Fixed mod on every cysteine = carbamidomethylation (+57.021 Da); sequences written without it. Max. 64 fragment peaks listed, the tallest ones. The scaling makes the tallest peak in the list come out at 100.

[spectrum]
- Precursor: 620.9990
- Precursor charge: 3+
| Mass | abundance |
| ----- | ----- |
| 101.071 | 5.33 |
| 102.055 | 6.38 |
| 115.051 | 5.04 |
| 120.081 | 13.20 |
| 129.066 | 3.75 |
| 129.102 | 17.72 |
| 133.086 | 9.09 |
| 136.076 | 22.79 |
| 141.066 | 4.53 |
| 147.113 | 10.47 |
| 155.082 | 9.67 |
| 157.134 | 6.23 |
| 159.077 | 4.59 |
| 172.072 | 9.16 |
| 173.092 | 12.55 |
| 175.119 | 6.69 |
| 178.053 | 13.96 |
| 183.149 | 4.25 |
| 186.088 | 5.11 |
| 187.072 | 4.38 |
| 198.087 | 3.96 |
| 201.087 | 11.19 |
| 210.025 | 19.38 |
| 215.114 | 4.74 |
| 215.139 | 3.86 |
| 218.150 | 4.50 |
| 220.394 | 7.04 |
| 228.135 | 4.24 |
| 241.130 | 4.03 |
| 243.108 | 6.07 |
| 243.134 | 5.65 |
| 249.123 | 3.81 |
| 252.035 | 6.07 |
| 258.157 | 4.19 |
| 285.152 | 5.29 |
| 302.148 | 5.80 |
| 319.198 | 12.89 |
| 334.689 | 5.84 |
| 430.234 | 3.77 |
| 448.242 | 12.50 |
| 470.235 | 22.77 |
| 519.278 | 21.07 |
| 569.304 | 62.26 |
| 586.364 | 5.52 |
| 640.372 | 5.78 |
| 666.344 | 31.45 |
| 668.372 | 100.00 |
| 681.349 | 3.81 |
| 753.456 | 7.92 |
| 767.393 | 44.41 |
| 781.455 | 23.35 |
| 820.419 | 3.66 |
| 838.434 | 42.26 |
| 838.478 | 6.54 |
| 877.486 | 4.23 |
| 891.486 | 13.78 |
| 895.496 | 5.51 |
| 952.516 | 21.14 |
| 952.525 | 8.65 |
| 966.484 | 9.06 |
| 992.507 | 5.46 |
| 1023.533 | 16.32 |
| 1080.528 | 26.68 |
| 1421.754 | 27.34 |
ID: TRPDVVLGGGAATFAETAK
ID confidence: 0.99
Modifications: none
Molecular formula: C81H133N23O27
Monoisotopic mass: 1859.9741 Da
Matched intensity: 72%
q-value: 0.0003
Order taken from the database: T1-R2, P3-D4
Marked peaks:
147.113 y1
218.150 y2
319.198 y3
448.242 y4
519.278 y5
666.344 y6
767.393 y7
838.434 y8
966.484 y10
1080.528 y12
258.157 b2
470.235 b4
569.304 b5
285.152 b5 2+
668.372 b6
334.689 b6 2+
781.455 b7
838.478 b8
895.496 b9
952.525 b10
129.102 y1-H2O
430.234 y4-H2O
820.419 y8-H2O
241.130 b2-NH3
877.486 b9-H2O
753.456 a7
101.071 int. GA-CO
115.051 int. GG
129.066 int. GA
155.082 int. AT-H2O
172.072 int. GGG
173.092 int. AT
186.088 int. GGA
201.087 int. AE
228.135 int. LGG
243.108 int. GGGA
249.123 int. TF
102.055 E immonium
120.081 F immonium

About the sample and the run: Peptides were produced with trypsin as the protease. Measurements were performed with Orbitrap Fusion as the instrument. Fragment m/z values are singly charged equivalents where a charge could be assigned, and as recorded otherwise.